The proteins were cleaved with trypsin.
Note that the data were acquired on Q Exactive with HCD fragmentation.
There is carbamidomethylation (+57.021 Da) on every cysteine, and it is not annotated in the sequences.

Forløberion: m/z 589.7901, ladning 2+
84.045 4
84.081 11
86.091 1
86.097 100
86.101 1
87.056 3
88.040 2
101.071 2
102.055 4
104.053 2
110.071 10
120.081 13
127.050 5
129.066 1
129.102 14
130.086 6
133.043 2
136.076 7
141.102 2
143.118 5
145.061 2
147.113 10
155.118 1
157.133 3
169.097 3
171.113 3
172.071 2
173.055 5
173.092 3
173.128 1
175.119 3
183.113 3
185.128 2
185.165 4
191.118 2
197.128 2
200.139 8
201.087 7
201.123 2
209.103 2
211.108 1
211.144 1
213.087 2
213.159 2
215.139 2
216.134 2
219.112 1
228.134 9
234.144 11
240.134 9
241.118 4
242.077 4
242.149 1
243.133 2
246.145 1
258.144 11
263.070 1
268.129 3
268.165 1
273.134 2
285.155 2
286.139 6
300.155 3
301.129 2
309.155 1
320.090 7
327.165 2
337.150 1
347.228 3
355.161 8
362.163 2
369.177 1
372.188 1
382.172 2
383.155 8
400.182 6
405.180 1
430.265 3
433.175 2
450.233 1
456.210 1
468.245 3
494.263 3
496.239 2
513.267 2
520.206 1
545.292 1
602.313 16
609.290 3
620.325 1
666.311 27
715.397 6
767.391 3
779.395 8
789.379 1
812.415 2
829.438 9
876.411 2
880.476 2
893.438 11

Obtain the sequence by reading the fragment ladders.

The precursor is at m/z 589.7901, its charge is 2+, and its neutral mass is 1177.566 Da.

Reading the y ions from the C-terminus, with water plus a proton (19.018) as the start:
y1 147.113: +128.095 = K
y2 234.144: +87.031 = S
y3 347.228: +113.084 = L/I
y4 494.263: +147.035 = M(+15.99)
y5 609.290: +115.027 = D
y6 666.311: +57.021 = G
y7 779.395: +113.084 = L/I
y8 893.438: +114.043 = N
Delta mass, final y ion to intact peptide (MH+): 285.13 = possibly E + R, or V + W (order not shown)

b fragments, read from the N-terminus, starting with one proton (1.007):
b2 173.055: +172.048 = possibly D + G (order not shown)
b3 286.139: +113.084 = L/I
b4 400.182: +114.043 = N
b5 513.267: +113.085 = L/I

From these steps alone: <gap 172.048>LNLGDM[+15.9949]LSK. L = Leu or Ile.

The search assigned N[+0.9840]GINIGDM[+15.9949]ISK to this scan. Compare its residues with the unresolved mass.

N[+0.9840]G weighs 172.048, for the gap of 172.048.
Calculated mass 1177.565 Da; observed 1177.566 Da.

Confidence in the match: very high
Peaks accounted for: {"84.081": "imm. K-NH3", "86.097": "imm. L/I", "87.056": "imm. N", "88.040": "a1", "104.053": "imm. M", "129.102": "y1-H2O", "130.086": "y1-NH3", "143.118": "internal-GI-CO", "145.061": "a2", "147.113": "y1", "171.113": "internal-GI", "173.055": "b2", "173.128": "internal-IS-CO", "183.113": "internal-IS-H2O", "200.139": "internal-IN-CO", "201.123": "internal-IS", "216.134": "y2-H2O", "228.134": "internal-IN", "234.144": "y2", "258.144": "a3", "263.070": "internal-DM[+15.9949]", "268.129": "b3-H2O", "285.155": "internal-GIN", "286.139": "b3", "320.090": "internal-GDM[+15.9949]", "347.228": "y3", "372.188": "a4", "382.172": "b4-H2O", "383.155": "b4-NH3", "400.182": "b4", "430.265": "y4-CH4SO", "433.175": "internal-IGDM[+15.9949]", "494.263": "y4", "496.239": "b5-NH3", "513.267": "b5", "545.292": "y5-CH4SO", "602.313": "y6-CH4SO", "609.290": "y5", "666.311": "y6", "715.397": "y7-CH4SO", "779.395": "y7", "829.438": "y8-CH4SO", "876.411": "y8-NH3", "893.438": "y8"}